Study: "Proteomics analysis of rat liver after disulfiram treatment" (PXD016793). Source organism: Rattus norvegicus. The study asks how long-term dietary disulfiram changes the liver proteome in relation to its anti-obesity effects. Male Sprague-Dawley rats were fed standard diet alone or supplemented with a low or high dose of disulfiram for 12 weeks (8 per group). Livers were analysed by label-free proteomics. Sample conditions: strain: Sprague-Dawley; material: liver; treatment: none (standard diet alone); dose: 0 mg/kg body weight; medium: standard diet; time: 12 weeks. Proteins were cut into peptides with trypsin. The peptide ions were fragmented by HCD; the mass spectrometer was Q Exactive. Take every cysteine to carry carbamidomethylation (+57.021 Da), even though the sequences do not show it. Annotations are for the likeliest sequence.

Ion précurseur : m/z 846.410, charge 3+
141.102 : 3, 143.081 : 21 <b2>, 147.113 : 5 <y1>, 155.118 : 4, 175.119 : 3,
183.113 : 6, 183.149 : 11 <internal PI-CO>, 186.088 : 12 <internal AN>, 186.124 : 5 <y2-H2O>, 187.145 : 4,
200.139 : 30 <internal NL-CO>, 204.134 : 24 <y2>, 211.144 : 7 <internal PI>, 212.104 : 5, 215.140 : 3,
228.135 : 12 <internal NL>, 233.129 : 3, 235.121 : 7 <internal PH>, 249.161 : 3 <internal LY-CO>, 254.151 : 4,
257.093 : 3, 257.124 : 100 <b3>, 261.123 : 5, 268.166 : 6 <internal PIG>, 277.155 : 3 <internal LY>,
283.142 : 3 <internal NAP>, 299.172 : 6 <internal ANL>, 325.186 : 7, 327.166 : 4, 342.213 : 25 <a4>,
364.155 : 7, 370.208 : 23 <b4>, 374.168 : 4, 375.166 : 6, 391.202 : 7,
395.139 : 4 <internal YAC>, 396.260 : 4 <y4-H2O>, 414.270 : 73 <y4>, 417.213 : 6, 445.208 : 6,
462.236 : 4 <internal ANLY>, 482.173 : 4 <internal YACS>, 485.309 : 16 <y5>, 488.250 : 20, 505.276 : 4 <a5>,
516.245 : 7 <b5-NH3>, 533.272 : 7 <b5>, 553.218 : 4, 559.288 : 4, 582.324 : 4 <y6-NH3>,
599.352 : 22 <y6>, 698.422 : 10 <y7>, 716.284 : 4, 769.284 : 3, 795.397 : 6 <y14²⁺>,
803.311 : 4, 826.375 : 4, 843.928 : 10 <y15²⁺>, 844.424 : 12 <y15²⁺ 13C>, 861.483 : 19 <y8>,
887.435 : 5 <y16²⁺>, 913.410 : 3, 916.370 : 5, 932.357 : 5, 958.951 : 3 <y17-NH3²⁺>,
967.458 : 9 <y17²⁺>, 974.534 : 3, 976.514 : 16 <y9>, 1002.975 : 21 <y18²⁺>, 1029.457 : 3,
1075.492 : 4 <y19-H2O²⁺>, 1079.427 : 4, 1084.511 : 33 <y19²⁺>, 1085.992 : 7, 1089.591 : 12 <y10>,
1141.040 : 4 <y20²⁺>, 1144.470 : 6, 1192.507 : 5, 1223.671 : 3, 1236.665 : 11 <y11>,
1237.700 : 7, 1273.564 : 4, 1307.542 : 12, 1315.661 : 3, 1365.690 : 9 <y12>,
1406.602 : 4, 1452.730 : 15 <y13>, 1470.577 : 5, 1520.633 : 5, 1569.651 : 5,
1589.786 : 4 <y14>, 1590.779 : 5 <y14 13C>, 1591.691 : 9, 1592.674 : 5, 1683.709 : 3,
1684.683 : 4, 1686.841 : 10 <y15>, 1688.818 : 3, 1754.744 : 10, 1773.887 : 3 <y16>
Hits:
  AANLYACSPHSEFLDYVNAPIGK (99%)
Mods: only the fixed ones
Calculated monoisotopic mass: 2536.2057 Da
Share of listed intensity explained: 72%
Source protein: Hydroxyacid-oxoacid transhydrogenase, mitochondrial (Adhfe1, Q4QQW3)
Taxon: Rattus norvegicus
Order not fixed by the main ion series: P20-I21